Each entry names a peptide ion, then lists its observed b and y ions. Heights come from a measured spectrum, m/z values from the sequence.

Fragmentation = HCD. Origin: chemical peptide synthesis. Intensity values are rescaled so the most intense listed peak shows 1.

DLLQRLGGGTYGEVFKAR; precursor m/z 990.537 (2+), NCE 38
175.119 [0.865] = y1
229.118 [0.550] = b2
246.156 [0.192] = y2
342.202 [0.239] = b3
374.251 [0.126] = y3
470.261 [0.037] = b4
506.283 [0.025] = b10(2+)
521.319 [0.146] = y4
616.325 [0.017] = b12(2+)
620.388 [0.353] = y5
626.362 [0.234] = b5
680.846 [0.028] = b13(2+)
739.446 [0.044] = b6
749.430 [0.033] = y6
755.910 [0.071] = y14(2+)
796.468 [0.050] = b7
806.452 [0.124] = y7
819.939 [0.058] = y15(2+)
853.489 [0.035] = b8
867.962 [0.040] = b16(2+)
876.481 [0.077] = y16(2+)
903.481 [0.068] = b17(2+)
910.510 [0.039] = b9
933.023 [1.000] = y17(2+)
969.515 [0.164] = y8
1011.558 [0.072] = b10
1070.563 [0.052] = y9
1127.584 [0.092] = y10
1174.621 [0.028] = b11
1184.606 [0.156] = y11
1231.643 [0.088] = b12
1241.627 [0.440] = y12
1354.711 [0.246] = y13
1360.686 [0.224] = b13
1459.754 [0.039] = b14

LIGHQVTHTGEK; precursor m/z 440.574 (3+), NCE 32
147.113 [0.261] = y1
167.092 [0.150] = y3(2+)
227.175 [0.135] = b2
286.145 [0.046] = y5(2+)
333.177 [0.127] = y3
434.225 [0.281] = y4
518.762 [0.331] = y9(2+)
547.273 [1.000] = y10(2+)
571.283 [0.131] = y5
603.815 [0.347] = y11(2+)
672.331 [0.165] = y6
771.400 [0.238] = y7
899.458 [0.250] = y8

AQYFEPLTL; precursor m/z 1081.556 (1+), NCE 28
200.103 [0.225] = b2
233.150 [0.182] = y2
346.234 [0.036] = y3
363.166 [0.293] = b3
443.286 [1.000] = y4
510.235 [0.115] = b4
572.329 [0.088] = y5
639.277 [0.201] = b5
719.397 [0.015] = y6
736.330 [0.029] = b6
849.414 [0.077] = b7
882.461 [0.015] = y7
950.462 [0.078] = b8

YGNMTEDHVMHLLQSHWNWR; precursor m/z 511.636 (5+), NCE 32
175.119 [0.197] = y1
221.092 [0.385] = b2
335.135 [0.238] = b3
361.198 [0.151] = y2
399.693 [0.333] = y5(2+)
443.209 [0.160] = y6(2+)
459.571 [0.121] = y10(3+)
466.175 [0.040] = b4
475.241 [0.596] = y3
503.251 [0.118] = y11(3+)
507.239 [0.190] = y7(2+)
514.567 [0.027] = b13(3+)
524.214 [0.028] = b9(2+)
536.273 [0.106] = y12(3+)
563.781 [0.477] = y8(2+)
581.960 [0.406] = y13(3+)
620.302 [0.716] = y14(3+)
620.323 [0.716] = y9(2+)
661.320 [1.000] = y4
663.316 [0.465] = y15(3+)
688.852 [0.429] = y10(2+)
696.999 [0.963] = y16(3+)
740.679 [0.346] = y17(3+)
754.372 [0.594] = y11(2+)
798.379 [0.281] = y5
803.907 [0.296] = y12(2+)
872.436 [0.107] = y13(2+)
885.411 [0.521] = y6
929.950 [0.129] = y14(2+)
994.471 [0.047] = y15(2+)
1013.470 [0.419] = y7
1044.995 [0.051] = y16(2+)
1126.554 [0.234] = y8
1239.638 [0.096] = y9

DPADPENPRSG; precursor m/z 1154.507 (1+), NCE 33
399.151 [0.009] = b4
416.225 [0.056] = y4
530.268 [0.077] = y5
625.246 [0.011] = b6
756.363 [1.000] = y7
1039.480 [0.487] = y10

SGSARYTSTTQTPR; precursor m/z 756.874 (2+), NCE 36
175.119 [0.159] = y1
232.093 [0.190] = b3
272.172 [0.514] = y2
605.812 [0.238] = y10(2+)
790.405 [0.714] = y7
891.453 [0.886] = y8
911.422 [0.219] = b9
1054.516 [1.000] = y9
1140.528 [0.302] = b11
1241.576 [0.202] = b12

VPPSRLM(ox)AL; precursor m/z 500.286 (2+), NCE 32
132.102 [0.016] = y1
197.128 [0.137] = b2
203.139 [0.011] = y2
269.161 [0.002] = b5(2+)
402.226 [0.126] = y7(2+)
434.739 [0.003] = b8(2+)
450.752 [0.776] = y8(2+)
537.314 [0.004] = b5
619.360 [0.006] = y5
706.392 [0.049] = y6
797.434 [0.004] = b7
803.444 [1.000] = y7
868.471 [0.003] = b8
900.497 [0.070] = y8